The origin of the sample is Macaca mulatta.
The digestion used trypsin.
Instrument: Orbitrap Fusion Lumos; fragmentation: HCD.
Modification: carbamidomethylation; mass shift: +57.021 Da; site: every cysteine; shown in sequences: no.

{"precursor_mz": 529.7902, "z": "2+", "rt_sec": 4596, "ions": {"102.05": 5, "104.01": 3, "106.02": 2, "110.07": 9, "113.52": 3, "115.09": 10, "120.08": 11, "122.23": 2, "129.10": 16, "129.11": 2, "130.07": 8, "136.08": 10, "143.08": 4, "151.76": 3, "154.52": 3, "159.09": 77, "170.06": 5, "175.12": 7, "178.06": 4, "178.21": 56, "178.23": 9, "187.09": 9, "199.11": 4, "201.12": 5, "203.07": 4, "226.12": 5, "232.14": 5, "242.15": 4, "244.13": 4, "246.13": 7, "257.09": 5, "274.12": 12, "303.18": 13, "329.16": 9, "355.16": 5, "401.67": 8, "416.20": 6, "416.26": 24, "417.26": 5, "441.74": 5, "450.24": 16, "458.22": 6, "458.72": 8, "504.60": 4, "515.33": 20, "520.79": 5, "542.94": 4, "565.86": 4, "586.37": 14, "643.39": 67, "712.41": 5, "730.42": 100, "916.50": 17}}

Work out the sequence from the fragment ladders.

The precursor ion (m/z 529.7902, charge 2+) has a neutral mass of 1057.566 Da.

y ladder from the C-terminus, baseline water + proton = 19.018:
y1 175.12: +156.10 = R
y2 232.14: +57.02 = G
y3 303.18: +71.04 = A
y4 416.26: +113.08 = L/I
y5 515.33: +99.07 = V
y6 586.37: +71.04 = A
y7 643.39: +57.02 = G
y8 730.42: +87.03 = S
y9 916.50: +186.08 = W
MH+ minus the last y ion: 142.07 = possibly A + A

The b-ion series, read from the N-terminus, with a start of 1.007 (one proton):
b2 143.08: +142.07 = possibly A + A
b3 329.16: +186.08 = W

These singly charged ions give only part of the sequence: [gap 142.07]WSGAVLAGR. L = Leu or Ile.

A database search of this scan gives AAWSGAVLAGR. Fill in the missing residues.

- AA: calculated 142.074, observed 142.07
The whole peptide comes to 1057.567 Da, against 1057.566 measured.

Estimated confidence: almost certain, 99%
Assignments:
115.09: a2
143.08: b2
159.09: imm(W)
175.12: y1
232.14: y2
242.15: int(LAG)
274.12: int(WS)
303.18: y3
329.16: b3
416.26: y4
450.24: y9-NH3²⁺
515.33: y5
520.79: parent-H2O²⁺
586.37: y6
643.39: y7
712.41: y8-H2O
730.42: y8
916.50: y9